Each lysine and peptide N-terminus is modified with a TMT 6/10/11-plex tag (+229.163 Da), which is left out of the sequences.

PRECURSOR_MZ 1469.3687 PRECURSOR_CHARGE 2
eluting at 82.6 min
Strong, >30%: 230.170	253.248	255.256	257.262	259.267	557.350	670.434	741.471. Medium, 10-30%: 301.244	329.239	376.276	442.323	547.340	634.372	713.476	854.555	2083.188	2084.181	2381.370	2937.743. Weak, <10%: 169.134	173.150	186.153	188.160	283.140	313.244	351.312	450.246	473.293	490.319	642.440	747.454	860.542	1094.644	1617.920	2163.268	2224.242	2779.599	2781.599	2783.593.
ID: VLDLAIPVNRPGQLQSFLLSGNK
Confidence: confident, 99%
PTMs: only the fixed ones | Matched intensity: 64% | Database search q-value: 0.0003 | From protein: Cupin type-1 domain-containing protein (KIW84_055579, A0A9D5AFY5) | Taxon: Pisum sativum | Order not fixed by the main ion series: P7-R10, P11-Q15, S16-F17
Annotated peaks: {"y1 +K": 376.276, "y2 +N": 490.319, "y3 +G": 547.340, "y4 +S": 634.372, "y5 +L": 747.454, "y6 +L": 860.542, "y8 +SF": 1094.644, "y13": 1617.920, "y17": 2084.181, "y20 +LAI": 2381.370, "b1 +V": 329.239, "b2 +L": 442.323, "b3 +D": 557.350, "b4 +L": 670.434, "b5 +A": 741.471, "b6 +I": 854.555, "y2-NH3": 473.293, "a1": 301.244, "a4": 642.440, "a5": 713.476, "precursor": 2937.743, "PGQ internal": 283.140, "intact tag": 230.170}

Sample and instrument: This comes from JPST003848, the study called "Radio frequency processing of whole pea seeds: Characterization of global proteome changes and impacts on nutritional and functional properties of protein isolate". The sample was taken from Lathyrus oleraceus subsp. oleraceus. Enzyme: trypsin. Data acquired on Q Exactive.